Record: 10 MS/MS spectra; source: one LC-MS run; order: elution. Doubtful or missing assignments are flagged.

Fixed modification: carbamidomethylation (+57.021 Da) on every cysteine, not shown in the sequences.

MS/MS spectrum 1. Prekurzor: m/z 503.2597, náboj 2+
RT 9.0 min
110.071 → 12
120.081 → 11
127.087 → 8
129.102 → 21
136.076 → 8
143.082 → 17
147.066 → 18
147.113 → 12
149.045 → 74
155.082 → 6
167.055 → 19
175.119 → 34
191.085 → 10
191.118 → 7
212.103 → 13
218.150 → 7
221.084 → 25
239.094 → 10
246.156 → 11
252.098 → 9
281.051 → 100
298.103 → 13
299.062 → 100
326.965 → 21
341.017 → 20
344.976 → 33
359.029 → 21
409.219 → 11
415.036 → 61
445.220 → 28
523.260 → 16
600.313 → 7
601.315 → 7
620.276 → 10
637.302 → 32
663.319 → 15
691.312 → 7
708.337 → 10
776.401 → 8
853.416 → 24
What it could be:
  ASALYTHSR | good
Elemental formula: C43H68N14O14; Matched intensity: 10%; Order not shown by the fragments: A1-A3, Y5-S8
Assigned peaks:
175.119 y1
663.319 y5
212.103 b3-H2O
110.071 immonium H
136.076 immonium Y
776.401 y6

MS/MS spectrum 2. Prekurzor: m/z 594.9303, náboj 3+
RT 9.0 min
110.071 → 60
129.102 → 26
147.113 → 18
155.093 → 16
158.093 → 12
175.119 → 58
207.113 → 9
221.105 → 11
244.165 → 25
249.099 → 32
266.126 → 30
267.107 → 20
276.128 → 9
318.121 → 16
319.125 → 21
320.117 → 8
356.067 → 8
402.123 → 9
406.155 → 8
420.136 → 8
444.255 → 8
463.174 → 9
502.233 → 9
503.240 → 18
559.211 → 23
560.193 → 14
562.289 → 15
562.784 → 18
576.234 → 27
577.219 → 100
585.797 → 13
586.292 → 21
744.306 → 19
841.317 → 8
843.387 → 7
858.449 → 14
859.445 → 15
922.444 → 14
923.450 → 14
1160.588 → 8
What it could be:
  KGGGSNQDVVTCDSACK | tentative
Assigned peaks:
129.102 y1-H2O
147.113 y1
841.317 y7
843.387 b9

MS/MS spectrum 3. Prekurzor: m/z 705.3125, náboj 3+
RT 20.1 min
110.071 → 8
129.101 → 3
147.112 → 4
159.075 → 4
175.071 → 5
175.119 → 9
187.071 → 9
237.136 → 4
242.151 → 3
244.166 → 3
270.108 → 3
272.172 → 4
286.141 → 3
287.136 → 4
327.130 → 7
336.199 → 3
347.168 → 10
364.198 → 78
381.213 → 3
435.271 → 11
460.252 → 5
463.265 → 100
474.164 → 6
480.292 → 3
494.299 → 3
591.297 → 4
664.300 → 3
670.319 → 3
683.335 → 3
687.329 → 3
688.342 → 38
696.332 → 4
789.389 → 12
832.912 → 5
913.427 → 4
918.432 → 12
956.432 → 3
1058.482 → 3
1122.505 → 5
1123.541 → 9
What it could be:
  DSSCGIRPSPNMEQGSTYK | tentative
Assigned peaks:
832.912 y15++
175.071 a2
147.112 y1
683.335 y6
129.101 y1-H2O
956.432 y17++

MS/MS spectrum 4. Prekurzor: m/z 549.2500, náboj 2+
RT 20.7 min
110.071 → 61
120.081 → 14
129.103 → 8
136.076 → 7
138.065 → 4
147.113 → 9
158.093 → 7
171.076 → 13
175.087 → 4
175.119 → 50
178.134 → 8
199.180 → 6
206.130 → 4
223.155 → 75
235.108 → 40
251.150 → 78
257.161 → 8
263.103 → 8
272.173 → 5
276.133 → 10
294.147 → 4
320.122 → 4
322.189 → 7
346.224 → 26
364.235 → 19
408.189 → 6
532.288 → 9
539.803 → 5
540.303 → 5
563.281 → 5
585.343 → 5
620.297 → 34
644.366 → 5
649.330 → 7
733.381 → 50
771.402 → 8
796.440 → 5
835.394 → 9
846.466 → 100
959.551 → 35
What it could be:
  DFGEGAINM(ox)K | good
Elemental formula: C46H72N12O17S; Matched intensity: 14%; Order not shown by the fragments: D1-F2, G5-I7
Assigned peaks:
235.108 a2
120.081 immonium F
835.394 y8
147.113 y1
263.103 b2
129.103 y1-H2O
649.330 y6
408.189 y3
294.147 y2
320.122 b3
Likely interfering peptide: HLIIGVSSDR, charge 2, m/z 548.81; its peaks: y1 175.119, b2 251.150, b3 364.235, y6 620.297, y7 733.381, y8 846.466, y9 959.551

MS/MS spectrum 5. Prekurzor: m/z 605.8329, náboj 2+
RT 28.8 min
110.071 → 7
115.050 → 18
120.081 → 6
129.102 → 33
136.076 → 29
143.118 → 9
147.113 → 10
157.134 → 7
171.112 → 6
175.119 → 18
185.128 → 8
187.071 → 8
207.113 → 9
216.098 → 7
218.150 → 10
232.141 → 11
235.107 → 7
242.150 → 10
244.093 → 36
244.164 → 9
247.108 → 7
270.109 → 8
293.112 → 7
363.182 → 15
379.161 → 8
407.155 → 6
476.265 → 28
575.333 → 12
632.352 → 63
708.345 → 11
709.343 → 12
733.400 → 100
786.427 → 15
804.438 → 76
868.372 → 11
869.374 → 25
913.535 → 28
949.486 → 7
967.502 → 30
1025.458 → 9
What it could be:
  GLGECHLLLAK | fair
Assigned peaks:
129.102 y1-H2O
147.113 y1
218.150 y2
143.118 a2
110.071 immonium H
171.112 b2

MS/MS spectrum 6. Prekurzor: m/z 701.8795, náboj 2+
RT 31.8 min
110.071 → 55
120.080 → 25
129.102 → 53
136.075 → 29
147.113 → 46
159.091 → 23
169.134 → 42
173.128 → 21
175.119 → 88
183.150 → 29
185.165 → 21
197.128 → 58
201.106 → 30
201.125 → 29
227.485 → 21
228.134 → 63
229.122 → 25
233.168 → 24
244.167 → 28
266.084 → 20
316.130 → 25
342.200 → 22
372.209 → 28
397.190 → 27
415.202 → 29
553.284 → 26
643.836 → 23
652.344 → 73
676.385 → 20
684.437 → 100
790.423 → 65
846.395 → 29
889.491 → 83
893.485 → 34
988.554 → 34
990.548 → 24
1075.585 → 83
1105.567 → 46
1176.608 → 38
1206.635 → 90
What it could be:
  VPMSVVNFERPK | firm
Elemental formula: C63H103N17O17S; Matched intensity: 48%; Order not shown by the fragments: F8-R10
Assigned peaks:
1206.635 y10
1075.585 y9
889.491 y7
652.344 y11++
790.423 y6
197.128 b2
129.102 y1-H2O
147.113 y1
169.134 a2
988.554 y8
415.202 b4
244.167 y2
397.190 b4-H2O
120.080 immonium F
643.836 y11-NH3++
676.385 y5

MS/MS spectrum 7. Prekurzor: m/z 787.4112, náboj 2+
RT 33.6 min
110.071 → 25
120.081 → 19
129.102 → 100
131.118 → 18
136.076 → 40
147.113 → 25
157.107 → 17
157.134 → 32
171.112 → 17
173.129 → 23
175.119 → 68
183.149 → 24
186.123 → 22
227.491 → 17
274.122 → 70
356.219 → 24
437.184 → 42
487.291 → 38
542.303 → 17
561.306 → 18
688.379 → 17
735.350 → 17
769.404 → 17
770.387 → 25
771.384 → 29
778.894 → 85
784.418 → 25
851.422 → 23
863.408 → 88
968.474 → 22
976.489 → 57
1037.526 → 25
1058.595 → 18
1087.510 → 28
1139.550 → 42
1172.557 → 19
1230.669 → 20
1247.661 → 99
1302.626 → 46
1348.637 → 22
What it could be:
  RQELAAMASELQAR | tentative
Assigned peaks:
778.894 precursor-NH3++
274.122 int(AAM)
175.119 y1
976.489 y9
487.291 y4
1087.510 b10
157.107 y1-H2O

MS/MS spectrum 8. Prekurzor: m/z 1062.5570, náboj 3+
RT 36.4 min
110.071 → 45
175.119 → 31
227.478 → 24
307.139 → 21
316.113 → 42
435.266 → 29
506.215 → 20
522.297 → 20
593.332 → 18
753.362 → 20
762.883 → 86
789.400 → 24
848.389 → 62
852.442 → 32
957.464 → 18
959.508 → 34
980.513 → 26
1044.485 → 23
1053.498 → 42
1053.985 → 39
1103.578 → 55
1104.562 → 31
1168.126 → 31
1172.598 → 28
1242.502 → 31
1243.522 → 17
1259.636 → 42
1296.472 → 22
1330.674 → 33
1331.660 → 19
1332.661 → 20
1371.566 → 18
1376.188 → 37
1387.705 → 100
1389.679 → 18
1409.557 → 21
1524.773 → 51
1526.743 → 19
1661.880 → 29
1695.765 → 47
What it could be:
  ALLHSACVKPGESVLVHGASGGVGIAACQIAR | good
Elemental formula: C136H229N43O41S2; Matched intensity: 57%; Order not shown by the fragments: A1-H4, P10-V16, G21-V23, G24-I25, A26-A31
Assigned peaks:
1387.705 y15
762.883 y16++
1103.578 y23++
1524.773 y16
110.071 immonium H
1259.636 y13
1376.188 y28++
959.508 y9
1330.674 y14
852.442 b8
175.119 y1
1661.880 b16
435.266 b4
1172.598 y12
980.513 b9
789.400 y7
1332.661 b13-H2O
522.297 b5
753.362 b7
593.332 b6

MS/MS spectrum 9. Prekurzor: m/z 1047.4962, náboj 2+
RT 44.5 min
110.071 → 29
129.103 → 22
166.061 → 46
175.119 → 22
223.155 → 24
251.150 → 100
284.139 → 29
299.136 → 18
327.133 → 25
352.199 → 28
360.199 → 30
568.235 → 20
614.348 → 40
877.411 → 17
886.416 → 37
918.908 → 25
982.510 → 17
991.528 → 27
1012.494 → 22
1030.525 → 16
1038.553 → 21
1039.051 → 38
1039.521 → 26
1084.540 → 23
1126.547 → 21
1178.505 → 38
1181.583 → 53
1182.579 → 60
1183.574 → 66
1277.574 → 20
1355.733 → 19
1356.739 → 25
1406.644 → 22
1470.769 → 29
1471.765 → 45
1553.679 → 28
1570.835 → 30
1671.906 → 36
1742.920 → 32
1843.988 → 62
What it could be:
  YYLELCAPPGNSDPEQLK | tentative
Assigned peaks:
1183.574 y11 2nd isotope
1182.579 y11 isotope
1181.583 y11
614.348 y5
327.133 b2
1084.540 y10
129.103 y1-H2O
299.136 a2

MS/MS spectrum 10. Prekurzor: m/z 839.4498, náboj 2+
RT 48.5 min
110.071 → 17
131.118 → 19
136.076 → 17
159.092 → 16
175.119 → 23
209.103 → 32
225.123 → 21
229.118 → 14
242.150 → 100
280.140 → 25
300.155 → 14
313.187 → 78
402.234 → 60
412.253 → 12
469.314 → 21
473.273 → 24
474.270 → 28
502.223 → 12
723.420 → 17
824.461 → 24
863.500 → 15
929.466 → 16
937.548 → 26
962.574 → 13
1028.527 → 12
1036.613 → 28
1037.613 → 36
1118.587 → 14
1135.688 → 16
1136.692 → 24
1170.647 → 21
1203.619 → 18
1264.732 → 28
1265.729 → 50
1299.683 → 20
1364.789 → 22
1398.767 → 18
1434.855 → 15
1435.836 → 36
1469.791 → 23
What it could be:
  AHAVEGQVEEVLGALR | good
Elemental formula: C72H120N22O24; Matched intensity: 17%; Order not shown by the fragments: A1-H2, G6-L15
Assigned peaks:
209.103 b2
280.140 b3
175.119 y1
1469.791 y14
1170.647 y11
1299.683 y12
1398.767 y13
110.071 immonium H

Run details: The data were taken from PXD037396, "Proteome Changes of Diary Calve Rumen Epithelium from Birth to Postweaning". Sample: Bos taurus. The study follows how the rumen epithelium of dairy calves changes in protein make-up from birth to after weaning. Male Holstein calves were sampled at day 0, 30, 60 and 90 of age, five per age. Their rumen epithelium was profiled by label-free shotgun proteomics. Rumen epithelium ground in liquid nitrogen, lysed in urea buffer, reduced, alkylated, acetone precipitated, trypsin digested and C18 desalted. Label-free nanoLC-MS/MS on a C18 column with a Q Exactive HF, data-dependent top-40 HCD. Recorded for this sample: strain: Holstein; material: rumen epithelium. Digest: trypsin. Acquired on Q Exactive HF with HCD.